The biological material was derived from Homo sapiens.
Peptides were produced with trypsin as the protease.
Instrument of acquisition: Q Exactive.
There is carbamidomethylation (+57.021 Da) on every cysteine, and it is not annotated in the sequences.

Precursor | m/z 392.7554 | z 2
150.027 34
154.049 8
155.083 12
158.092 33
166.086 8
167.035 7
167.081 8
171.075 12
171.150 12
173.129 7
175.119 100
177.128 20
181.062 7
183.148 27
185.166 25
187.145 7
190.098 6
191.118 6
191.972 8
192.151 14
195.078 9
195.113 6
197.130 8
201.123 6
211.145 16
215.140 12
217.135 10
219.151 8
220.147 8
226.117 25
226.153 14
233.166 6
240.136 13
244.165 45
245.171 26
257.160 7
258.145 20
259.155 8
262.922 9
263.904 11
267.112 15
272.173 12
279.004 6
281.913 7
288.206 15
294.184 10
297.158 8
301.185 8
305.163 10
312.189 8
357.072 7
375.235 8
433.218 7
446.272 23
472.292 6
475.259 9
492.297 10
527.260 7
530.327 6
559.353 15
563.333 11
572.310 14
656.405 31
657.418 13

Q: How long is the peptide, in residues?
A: Residues: 7.

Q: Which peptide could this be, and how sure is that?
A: {"KPLLTGR": "95%"}

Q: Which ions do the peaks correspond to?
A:
* 175.119 = y_1
* 158.092 = y_1-NH3
* 656.405 = y_6
* 446.272 = y_4
* 559.353 = y_5
* 226.153 = b_2

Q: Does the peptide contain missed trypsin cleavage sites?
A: None.

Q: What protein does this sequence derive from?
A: Cytochrome P450 2U1 (CYP2U1, Q7Z449), residues 521 to 527.